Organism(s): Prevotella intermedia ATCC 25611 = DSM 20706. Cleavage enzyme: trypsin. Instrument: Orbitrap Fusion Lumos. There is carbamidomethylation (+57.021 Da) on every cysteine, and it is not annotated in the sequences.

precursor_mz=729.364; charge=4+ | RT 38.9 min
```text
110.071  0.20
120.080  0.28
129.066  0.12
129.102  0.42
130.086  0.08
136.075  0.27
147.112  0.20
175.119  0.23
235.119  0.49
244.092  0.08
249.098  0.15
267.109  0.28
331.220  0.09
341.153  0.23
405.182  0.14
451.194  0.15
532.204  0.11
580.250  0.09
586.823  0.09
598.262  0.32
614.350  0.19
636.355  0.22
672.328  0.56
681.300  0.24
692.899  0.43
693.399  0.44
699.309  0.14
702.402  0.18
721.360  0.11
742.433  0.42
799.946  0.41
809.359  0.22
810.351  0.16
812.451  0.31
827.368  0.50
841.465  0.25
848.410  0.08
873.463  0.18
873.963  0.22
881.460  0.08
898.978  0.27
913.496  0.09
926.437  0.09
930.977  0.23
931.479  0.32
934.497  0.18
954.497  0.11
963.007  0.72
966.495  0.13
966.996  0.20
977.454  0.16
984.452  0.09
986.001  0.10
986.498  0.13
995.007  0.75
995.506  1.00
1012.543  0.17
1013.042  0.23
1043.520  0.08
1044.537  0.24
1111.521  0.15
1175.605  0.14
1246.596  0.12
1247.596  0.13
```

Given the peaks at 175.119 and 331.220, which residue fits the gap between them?
For a gap of 156.101, the match is arginine (R), with residue mass 156.101.

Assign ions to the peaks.
175.119: y1, 331.220: y2, 702.402: y5, 586.823: y9^2+, 636.355: y10^2+, 692.899: y11^2+, 742.433: y12^2+, 799.946: y13^2+, 873.463: y14^2+, 930.977: y15^2+, 966.495: y16^2+, 995.007: y17^2+, 1044.537: y18^2+, 235.119: b2, 451.194: b4, 598.262: b5, 699.309: b6, 827.368: b7, 926.437: b8, 841.465: y14-CH4SO^2+, 898.978: y15-CH4SO^2+, 934.497: y16-CH4SO^2+, 963.007: y17-CH4SO^2+, 986.001: y17-H2O^2+, 986.498: y17-NH3^2+, 1012.543: y18-CH4SO^2+, 580.250: b5-H2O, 681.300: b6-H2O, 341.153: b6-H2O^2+, 809.359: b7-H2O, 405.182: b7-H2O^2+, 984.452: b18-NH3^2+, 129.066: internal-GA, 244.092: internal-EN, 110.071: immonium H, 120.080: immonium F, 693.399: y11^2+ M+1, 873.963: y14^2+ M+1, 931.479: y15^2+ M+1, 966.996: y16^2+ M+1, 995.506: y17^2+ M+1, 1013.042: y18-CH4SO^2+ M+1

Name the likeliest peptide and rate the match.
- HPSEFTQVGADM(+15.99)DVIVLEIDKENRR (confidence 0.99)

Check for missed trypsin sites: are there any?
2 missed: after K21 and R24.

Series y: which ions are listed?
y1, y2, y5, y9, y10, y11, y12, y13, y14, y15, y16, y17 and y18.

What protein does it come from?
Small ribosomal subunit protein bS1 (hbp, Q8VUE2), residues 425 to 449 (other genes whose proteins hold it: 3).

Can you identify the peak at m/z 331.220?
The m/z 331.220 peak is y2, meaning the last 2 residues (RR), charge 1+.